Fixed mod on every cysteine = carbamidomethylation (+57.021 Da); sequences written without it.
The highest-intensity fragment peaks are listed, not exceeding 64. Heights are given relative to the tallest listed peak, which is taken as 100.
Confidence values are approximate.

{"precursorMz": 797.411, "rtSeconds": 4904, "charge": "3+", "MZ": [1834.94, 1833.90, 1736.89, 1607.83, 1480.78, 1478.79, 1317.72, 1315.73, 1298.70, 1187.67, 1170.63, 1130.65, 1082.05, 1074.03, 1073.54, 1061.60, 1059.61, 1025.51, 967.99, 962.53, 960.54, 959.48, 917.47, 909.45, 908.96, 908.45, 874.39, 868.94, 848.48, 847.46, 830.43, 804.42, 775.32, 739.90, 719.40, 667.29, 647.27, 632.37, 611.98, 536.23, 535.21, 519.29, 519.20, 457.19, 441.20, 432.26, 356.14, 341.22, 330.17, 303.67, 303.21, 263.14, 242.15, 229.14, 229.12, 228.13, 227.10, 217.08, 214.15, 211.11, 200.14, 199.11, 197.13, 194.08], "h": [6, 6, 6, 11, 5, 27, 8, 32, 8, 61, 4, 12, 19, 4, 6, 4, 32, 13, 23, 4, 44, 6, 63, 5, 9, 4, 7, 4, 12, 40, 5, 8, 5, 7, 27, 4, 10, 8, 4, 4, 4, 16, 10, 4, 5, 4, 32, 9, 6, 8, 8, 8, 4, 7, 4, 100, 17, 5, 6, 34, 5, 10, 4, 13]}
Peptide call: VQIDTPEEYQGAVIQSLSERK
Confidence: very strong, 99%
Close rivals: none
PTMs: none
Chemical formula: C103H168N28O37
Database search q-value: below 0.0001
Taxon: Streptococcus mutans
Peak assignments:
b2	228.13
y16^2+	917.47
y11	1187.67
y8	960.54
y7	847.46
b2-NH3	211.11
internal-PEE	356.14
y12	1315.73
y9	1059.61
y13	1478.79
y6	719.40
y17^2+	967.99
y19^2+	1082.05
internal-PE	227.10
y4	519.29
y18^2+	1025.51
y10	1130.65
y14	1607.83
internal-PEEY	519.20
internal-TP	199.11
internal-PEEYQ	647.27
y16-NH3^2+	908.96
b3	341.22
y14^2+	804.42
y5	632.37
y2	303.21
y12-NH3	1298.70
y13^2+	739.90
y17-NH3^2+	959.48
y19-NH3^2+	1073.54
internal-IDT	330.17
y15	1736.89
internal-QI-CO	214.15
internal-DT	217.08
a2	200.14
y7-NH3	830.43
internal-TPEE	457.19
internal-QI	242.15
y11-NH3	1170.63
y3	432.26
internal-ID	229.12
y15^2+	868.94

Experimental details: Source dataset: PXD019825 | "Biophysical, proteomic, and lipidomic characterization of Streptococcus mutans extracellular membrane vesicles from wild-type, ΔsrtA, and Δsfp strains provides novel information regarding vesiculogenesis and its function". The sample comes from Streptococcus mutans serotype C. The sample: material: cytoplasmic membrane; medium: Terleckyj defined medium; genotype: wild type. Proteins were subjected to digestion with trypsin. Acquisition was done on Q Exactive HF.